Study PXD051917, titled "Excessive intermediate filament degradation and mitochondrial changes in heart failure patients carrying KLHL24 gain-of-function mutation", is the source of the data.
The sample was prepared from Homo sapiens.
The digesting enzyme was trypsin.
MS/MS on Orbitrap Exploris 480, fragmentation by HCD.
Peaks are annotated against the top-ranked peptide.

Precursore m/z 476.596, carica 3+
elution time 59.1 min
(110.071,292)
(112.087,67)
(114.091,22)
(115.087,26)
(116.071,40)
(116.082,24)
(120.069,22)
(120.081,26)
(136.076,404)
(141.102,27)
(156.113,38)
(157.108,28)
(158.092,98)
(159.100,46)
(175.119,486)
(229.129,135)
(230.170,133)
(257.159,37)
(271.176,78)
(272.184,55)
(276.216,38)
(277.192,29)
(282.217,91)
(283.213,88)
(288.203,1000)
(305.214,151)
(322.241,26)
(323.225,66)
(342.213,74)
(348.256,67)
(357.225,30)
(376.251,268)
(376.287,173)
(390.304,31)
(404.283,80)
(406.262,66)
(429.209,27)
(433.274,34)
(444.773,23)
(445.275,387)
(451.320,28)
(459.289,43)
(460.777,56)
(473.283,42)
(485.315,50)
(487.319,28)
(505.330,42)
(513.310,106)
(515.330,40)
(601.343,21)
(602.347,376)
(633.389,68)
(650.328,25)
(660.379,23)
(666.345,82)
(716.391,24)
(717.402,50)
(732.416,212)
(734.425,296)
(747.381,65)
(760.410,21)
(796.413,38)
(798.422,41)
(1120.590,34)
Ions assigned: 175.119 y1; 288.203 y2; 650.328 y6; 747.381 y7; 376.251 b1; 513.310 b2; 257.159 b2^2; 157.108 y1-H2O; 158.092 y1-NH3; 271.176 y2-NH3; 357.225 y3-H2O; 348.256 a1; 485.315 a2; 110.071 Imm-H; 112.087 Imm-R-NH3; 305.214 cleaved tag
Assignment: [TMTpro]-AHPAPSMGSLR
Probability: 98%
Formula: C55[13C]7H103N17[15N]2O17S; Matched intensity: 43%; Bond coverage: 6 of 10; Taxon: Homo sapiens; Precursor neutral mass: 1426.766 Da; Order taken from the database: P3-A4, S6-S9